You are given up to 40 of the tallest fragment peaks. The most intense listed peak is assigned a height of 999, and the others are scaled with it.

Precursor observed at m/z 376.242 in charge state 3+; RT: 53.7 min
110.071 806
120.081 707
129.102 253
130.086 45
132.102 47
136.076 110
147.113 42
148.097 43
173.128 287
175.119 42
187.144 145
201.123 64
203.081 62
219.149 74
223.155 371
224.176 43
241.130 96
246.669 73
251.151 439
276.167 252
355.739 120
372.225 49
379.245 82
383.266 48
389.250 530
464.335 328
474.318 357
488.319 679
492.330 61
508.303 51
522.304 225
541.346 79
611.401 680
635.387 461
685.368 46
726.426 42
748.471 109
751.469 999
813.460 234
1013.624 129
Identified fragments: y1 +I (132.102); y3 +TR (389.250); y4 +V (488.319); y5 +F (635.387); y6 +L (748.471); b2 +HL (251.151); b3 +K (379.245); b4 +L (492.330); b4²⁺ (246.669); y3-NH3 (372.225); b4-H2O (474.318); a2 (223.155); a4 (464.335); int VT-CO (173.128); int VT (201.123); H immonium (110.071); F immonium (120.081)
Candidate: HLKLFVTRI
ID confidence: very strong
Chemical formula: C54H91N15O11 | Calculated monoisotopic mass: 1125.7022 Da | Share of listed intensity explained: 59% | Bonds covered: 6 of 8 | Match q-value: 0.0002 | Residues whose order the peaks leave open: H1-L2, T7-R8

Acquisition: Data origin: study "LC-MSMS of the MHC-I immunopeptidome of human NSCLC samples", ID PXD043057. Source organism: Homo sapiens. Conditions of this sample: material: lung tumor tissue; clinical group: non-small cell lung carcinoma; extract: MHC class I immunoprecipitation (W6/32), eluted peptides. No digest: the peptides were measured without adding a protease. Measured on orbitrap.